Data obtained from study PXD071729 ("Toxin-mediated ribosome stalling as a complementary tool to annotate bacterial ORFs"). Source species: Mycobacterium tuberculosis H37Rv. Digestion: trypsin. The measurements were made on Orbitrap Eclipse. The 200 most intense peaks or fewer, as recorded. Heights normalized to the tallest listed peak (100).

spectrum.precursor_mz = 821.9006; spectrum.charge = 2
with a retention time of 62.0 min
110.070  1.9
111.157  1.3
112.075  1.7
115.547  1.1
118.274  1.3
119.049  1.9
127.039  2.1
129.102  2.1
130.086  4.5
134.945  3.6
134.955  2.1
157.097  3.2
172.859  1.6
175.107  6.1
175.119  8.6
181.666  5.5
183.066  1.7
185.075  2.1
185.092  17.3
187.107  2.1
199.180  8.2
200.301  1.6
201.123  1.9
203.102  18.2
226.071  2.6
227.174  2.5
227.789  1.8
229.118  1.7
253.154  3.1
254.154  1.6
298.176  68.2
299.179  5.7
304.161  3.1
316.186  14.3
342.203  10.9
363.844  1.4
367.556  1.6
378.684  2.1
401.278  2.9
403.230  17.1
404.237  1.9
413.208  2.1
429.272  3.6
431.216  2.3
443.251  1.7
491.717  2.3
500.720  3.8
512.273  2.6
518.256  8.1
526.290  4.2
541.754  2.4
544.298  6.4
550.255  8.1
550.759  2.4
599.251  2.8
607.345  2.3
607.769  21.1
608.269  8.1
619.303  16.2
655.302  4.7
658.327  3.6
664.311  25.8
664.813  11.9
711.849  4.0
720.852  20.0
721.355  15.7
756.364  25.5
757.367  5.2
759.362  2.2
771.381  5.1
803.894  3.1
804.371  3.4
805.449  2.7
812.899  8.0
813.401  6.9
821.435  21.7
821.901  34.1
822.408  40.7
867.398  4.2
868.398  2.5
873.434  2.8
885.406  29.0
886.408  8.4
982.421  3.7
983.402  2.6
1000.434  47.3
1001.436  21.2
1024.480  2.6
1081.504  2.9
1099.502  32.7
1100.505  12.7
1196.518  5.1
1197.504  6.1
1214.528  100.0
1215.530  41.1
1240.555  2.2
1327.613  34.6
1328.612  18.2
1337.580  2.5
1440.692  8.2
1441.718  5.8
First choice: TTLIDVDEHTDVER
ID confidence: secure, 99%
Also possible: n/a
Modified residues: none
Formula: C68H111N19O28
Calculated mass: 1641.7846 Da
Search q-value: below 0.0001
Source protein: Probable multifunctional mycocerosic acid synthase membrane-associated Mas (mas, I6Y231)
Position in protein: 1360-1373
Species: Mycobacterium tuberculosis
Precursor neutral mass: 1641.787 Da
Identified fragments: y1 at 175.119 | y2 at 304.161 | y3 at 403.230 | y4 at 518.256 | y5 at 619.303 | y6 at 756.364 | y7 at 885.406 | y8 at 1000.434 | y8++ at 500.720 | y9 at 1099.502 | y9++ at 550.255 | y10 at 1214.528 | y10++ at 607.769 | y11 at 1327.613 | y11++ at 664.311 | y12 at 1440.692 | y12++ at 720.852 | y13++ at 771.381 | b2 at 203.102 | b3 at 316.186 | b4 at 429.272 | b5 at 544.298 | y7-H2O at 867.398 | y8-H2O at 982.421 | y8-NH3 at 983.402 | y8-H2O++ at 491.717 | y10-H2O at 1196.518 | y10-NH3 at 1197.504 | y10-NH3++ at 599.251 | y11-H2O++ at 655.302 | y12-H2O++ at 711.849 | b2-H2O at 185.092 | b3-H2O at 298.176 | b5-H2O at 526.290 | a2 at 175.107 | a4 at 401.278 | precursor-H2O++ at 812.899 | precursor++ at 821.901 | internal LI-CO at 199.180 | internal ID-CO at 201.123 | internal LI at 227.174 | internal ID at 229.118 | internal LID at 342.203 | internal TLID at 443.251 | H immonium at 110.070 | b3-H2O M+1 at 299.179 | y3 M+1 at 404.237 | y9++ M+1 at 550.759 | y10++ M+1 at 608.269 | y11++ M+1 at 664.813 | y12++ M+1 at 721.355 | y6 M+1 at 757.367 | precursor-H2O++ M+1 at 813.401 | precursor++ M+1 at 822.408 | y7-H2O M+1 at 868.398 | y7 M+1 at 886.408 | y8 M+1 at 1001.436 | y9 M+1 at 1100.505 | y10 M+1 at 1215.530 | y11 M+1 at 1328.612